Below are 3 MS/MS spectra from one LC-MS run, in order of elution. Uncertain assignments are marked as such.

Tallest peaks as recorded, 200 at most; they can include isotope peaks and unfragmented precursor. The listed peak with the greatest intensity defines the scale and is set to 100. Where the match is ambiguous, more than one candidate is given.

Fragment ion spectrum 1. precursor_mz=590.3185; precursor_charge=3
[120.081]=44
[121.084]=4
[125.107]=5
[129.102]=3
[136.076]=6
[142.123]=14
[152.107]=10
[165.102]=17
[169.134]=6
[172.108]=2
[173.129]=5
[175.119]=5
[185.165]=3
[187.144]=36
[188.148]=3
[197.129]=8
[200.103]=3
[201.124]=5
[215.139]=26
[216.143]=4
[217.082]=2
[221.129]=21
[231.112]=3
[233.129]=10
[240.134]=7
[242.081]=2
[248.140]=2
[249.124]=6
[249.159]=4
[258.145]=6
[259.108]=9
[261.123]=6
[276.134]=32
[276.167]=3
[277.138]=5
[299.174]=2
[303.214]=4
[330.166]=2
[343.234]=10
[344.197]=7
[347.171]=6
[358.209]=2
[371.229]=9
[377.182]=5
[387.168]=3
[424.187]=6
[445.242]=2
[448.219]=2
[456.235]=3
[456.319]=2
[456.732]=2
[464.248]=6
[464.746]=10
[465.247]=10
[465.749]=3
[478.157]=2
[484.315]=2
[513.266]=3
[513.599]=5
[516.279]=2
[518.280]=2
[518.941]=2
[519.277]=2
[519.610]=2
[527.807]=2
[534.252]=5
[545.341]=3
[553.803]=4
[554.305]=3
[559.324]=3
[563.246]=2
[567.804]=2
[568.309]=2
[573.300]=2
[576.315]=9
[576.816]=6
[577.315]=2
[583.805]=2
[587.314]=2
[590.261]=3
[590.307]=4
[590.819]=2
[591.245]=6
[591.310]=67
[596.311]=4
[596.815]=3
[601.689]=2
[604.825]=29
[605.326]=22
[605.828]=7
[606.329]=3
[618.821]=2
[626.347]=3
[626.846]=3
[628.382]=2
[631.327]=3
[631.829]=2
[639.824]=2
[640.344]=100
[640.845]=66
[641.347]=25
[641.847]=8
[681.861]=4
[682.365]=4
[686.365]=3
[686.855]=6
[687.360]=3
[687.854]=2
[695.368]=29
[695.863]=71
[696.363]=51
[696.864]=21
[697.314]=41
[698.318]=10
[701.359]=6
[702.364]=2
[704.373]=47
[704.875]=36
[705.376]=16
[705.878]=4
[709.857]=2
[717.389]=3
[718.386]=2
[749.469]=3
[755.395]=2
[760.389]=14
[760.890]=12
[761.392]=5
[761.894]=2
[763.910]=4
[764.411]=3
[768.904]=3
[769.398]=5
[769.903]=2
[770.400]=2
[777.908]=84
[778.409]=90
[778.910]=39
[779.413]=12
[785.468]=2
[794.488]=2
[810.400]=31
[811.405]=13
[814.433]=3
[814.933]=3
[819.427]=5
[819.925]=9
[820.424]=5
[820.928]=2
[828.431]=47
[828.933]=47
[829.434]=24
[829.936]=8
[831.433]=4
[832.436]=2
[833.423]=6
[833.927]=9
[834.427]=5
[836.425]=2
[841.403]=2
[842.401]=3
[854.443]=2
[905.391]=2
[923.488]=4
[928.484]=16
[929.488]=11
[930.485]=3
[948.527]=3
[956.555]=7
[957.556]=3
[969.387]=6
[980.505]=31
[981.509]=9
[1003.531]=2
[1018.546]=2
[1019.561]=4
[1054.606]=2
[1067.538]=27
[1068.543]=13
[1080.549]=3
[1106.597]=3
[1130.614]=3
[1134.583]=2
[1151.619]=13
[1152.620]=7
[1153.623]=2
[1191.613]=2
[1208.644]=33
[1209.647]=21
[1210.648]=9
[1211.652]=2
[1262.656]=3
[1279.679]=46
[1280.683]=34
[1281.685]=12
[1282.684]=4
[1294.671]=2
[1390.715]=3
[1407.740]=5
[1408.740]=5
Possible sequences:
* LTFQAGD(-h2o)PYYISKRK (leaning, 80%)
* LTFQAGDPYYIS(-h2o)KRK (doubtful, 10%)
Peak assignments, assuming the first: 303.214 (y2); 794.488 (y6); 1054.606 (y8); 527.807 (y8^2); 1151.619 (y9); 576.315 (y9^2); 1208.644 (y10); 604.825 (y10^2); 1279.679 (y11); 640.344 (y11^2); 1407.740 (y12); 704.373 (y12^2); 777.908 (y13^2); 518.941 (y13^3); 828.431 (y14^2); 215.139 (b2); 129.102 (y1-H2O); 567.804 (y9-NH3^2); 1191.613 (y10-NH3); 596.311 (y10-NH3^2); 1262.656 (y11-NH3); 1390.715 (y12-NH3); 695.368 (y12-H2O^2); 695.863 (y12-NH3^2); 768.904 (y13-H2O^2); 769.398 (y13-NH3^2); 819.427 (y14-H2O^2); 819.925 (y14-NH3^2); 197.129 (b2-H2O); 344.197 (b3-H2O); 187.144 (a2); 172.108 (int. QA-CO); 173.129 (int. IS-CO); 200.103 (int. QA); 201.124 (int. IS); 221.129 (int. TF-CO); 231.112 (int. TF-H2O); 233.129 (int. PY-CO); 248.140 (int. FQ-CO); 249.124 (int. TF); 261.123 (int. PY); 276.134 (int. FQ); 347.171 (int. FQA); 377.182 (int. TFQ); 424.187 (int. PYY); 448.219 (int. TFQA); 120.081 (imm. F); 136.076 (imm. Y); 121.084 (imm. F 13C); 188.148 (a2 13C); 216.143 (b2 13C); 277.138 (int. FQ 13C); 519.277 (y13^3 13C); 519.610 (y13^3 13C2); 568.309 (y9-NH3^2 13C); 576.816 (y9^2 13C); 577.315 (y9^2 13C2); 596.815 (y10-NH3^2 13C); 605.326 (y10^2 13C); 605.828 (y10^2 13C2); 606.329 (y10^2 13C3); 640.845 (y11^2 13C); 641.347 (y11^2 13C2); 641.847 (y11^2 13C3); 696.363 (y12-NH3^2 13C); 696.864 (y12-NH3^2 13C2); 704.875 (y12^2 13C); 705.376 (y12^2 13C2); 705.878 (y12^2 13C3); 769.903 (y13-NH3^2 13C); 770.400 (y13-NH3^2 13C2); 778.409 (y13^2 13C); 778.910 (y13^2 13C2); 779.413 (y13^2 13C3); 820.424 (y14-NH3^2 13C); 820.928 (y14-NH3^2 13C2); 828.933 (y14^2 13C); 829.434 (y14^2 13C2); 829.936 (y14^2 13C3); 1152.620 (y9 13C); 1153.623 (y9 13C2); 1209.647 (y10 13C); 1210.648 (y10 13C2); 1211.652 (y10 13C3); 1280.683 (y11 13C); 1281.685 (y11 13C2); 1282.684 (y11 13C3); 1408.740 (y12 13C)

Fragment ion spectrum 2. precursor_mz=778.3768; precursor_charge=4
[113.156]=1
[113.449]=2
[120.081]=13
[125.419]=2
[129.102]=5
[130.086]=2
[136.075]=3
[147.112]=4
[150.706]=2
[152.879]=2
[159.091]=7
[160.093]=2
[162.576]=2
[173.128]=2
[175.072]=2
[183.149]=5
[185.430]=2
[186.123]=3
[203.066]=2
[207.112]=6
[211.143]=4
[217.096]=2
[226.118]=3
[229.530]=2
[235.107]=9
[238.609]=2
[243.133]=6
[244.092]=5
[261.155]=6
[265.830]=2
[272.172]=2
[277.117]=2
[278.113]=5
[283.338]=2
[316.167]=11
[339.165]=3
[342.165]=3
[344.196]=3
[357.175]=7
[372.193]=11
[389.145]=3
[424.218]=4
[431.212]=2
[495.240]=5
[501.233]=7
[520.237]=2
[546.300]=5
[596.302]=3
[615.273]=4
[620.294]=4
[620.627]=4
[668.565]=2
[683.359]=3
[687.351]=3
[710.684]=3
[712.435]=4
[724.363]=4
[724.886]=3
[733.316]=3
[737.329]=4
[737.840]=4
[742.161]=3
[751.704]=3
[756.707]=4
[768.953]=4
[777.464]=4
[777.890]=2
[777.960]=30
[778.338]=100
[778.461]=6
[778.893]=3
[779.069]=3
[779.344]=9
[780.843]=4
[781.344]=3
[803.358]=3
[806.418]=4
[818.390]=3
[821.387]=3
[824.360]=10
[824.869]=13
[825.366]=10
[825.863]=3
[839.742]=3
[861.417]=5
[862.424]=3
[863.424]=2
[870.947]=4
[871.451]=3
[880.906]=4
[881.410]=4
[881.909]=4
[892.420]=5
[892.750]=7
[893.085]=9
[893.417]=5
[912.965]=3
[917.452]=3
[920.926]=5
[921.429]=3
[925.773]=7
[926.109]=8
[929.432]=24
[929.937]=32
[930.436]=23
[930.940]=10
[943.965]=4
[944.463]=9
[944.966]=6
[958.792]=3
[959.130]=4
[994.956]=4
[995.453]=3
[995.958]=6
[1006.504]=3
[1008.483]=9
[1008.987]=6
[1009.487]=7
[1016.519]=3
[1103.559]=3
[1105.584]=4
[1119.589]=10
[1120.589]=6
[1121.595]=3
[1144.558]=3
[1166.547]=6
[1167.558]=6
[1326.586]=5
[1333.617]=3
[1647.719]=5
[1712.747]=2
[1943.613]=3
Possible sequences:
* FSVVC(cam)VEK(ac)LM(ox)PLSSFC(cam)SAFHQATYNK with an M+2 precursor (confident, 99%)
Peak assignments: 147.112 (y1); 261.155 (y2); 424.218 (y3); 596.302 (y5); 724.363 (y6); 861.417 (y7); 431.212 (y7^2); 1008.483 (y8); 1166.547 (y10); 1326.586 (y11); 737.329 (y12^2); 780.843 (y13^2); 1647.719 (y14); 824.360 (y14^2); 880.906 (y15^2); 929.432 (y16^2); 1144.558 (y19^2); 925.773 (y23^3); 958.792 (y24^3); 235.107 (b2); 821.387 (b7); 129.102 (y1-H2O); 130.086 (y1-NH3); 920.926 (y16-NH3^2); 217.096 (b2-H2O); 316.167 (b3-H2O); 207.112 (a2); 120.081 (imm. F); 136.075 (imm. Y); 781.344 (y13^2 13C); 824.869 (y14^2 13C); 825.366 (y14^2 13C2); 825.863 (y14^2 13C3); 862.424 (y7 13C); 863.424 (y7 13C2); 881.410 (y15^2 13C); 881.909 (y15^2 13C2); 921.429 (y16-NH3^2 13C); 926.109 (y23^3 13C); 929.937 (y16^2 13C); 930.436 (y16^2 13C2); 930.940 (y16^2 13C3); 959.130 (y24^3 13C); 1009.487 (y8 13C); 1167.558 (y10 13C)

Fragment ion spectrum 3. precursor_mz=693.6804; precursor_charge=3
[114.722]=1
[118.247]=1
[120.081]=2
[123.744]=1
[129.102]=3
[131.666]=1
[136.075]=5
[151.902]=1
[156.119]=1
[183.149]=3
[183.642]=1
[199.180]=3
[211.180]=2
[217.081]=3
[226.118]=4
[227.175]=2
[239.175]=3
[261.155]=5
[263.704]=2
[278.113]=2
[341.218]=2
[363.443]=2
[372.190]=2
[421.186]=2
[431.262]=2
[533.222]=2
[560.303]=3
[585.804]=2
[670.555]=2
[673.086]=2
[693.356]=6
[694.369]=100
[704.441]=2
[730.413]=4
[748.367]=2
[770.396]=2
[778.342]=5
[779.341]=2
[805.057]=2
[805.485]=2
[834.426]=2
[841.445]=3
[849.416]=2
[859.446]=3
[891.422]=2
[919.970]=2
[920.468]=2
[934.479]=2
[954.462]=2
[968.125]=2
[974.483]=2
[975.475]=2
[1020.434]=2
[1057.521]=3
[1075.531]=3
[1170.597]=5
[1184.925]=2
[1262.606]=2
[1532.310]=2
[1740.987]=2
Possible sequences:
* (pyro)-EFLENYLLTDEGLEAVNK (tentative, 50%)
* something unlisted (tentative, 50%)
Peak assignments: 261.155 (y2); 431.262 (y4); 560.303 (y5); 730.413 (y7); 859.446 (y8); 974.483 (y9); 1075.531 (y10); 372.190 (b3); 778.342 (b6); 891.422 (b7); 129.102 (y1-H2O); 841.445 (y8-H2O); 1057.521 (y10-H2O); 1170.597 (y11-H2O); 585.804 (y11-H2O^2); 199.180 (int. LL-CO); 217.081 (int. TD); 227.175 (int. LL); 278.113 (int. NY); 120.081 (imm. F); 136.075 (imm. Y); 779.341 (b6 13C)

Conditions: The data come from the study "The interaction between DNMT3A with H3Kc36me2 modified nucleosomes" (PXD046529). The sample material stems from Homo sapiens. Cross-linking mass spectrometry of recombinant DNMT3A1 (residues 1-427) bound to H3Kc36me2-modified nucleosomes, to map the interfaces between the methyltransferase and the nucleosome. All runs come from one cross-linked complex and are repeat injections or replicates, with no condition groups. DNMT3A1(1-427):H3Kc36me2 nucleosome complex cross-linked with EDC/sulfo-NHS, high-MW SDS-PAGE bands excised, trypsin digested, StageTip desalted; EASY-Spray 50 cm C18 nanoLC, Orbitrap Fusion Lumos, DDA, HCD, high/high acquisition. Experimental condition: material: recombinant DNMT3A1 (1-427) in complex with H3Kc36me2 nucleosomes; treatment: EDC/sulfo-NHS cross-linking; extract: gel bands above DNMT3A1 1-427, tryptic digest. Proteins were subjected to digestion with trypsin. Acquisition was done on Orbitrap Fusion Lumos.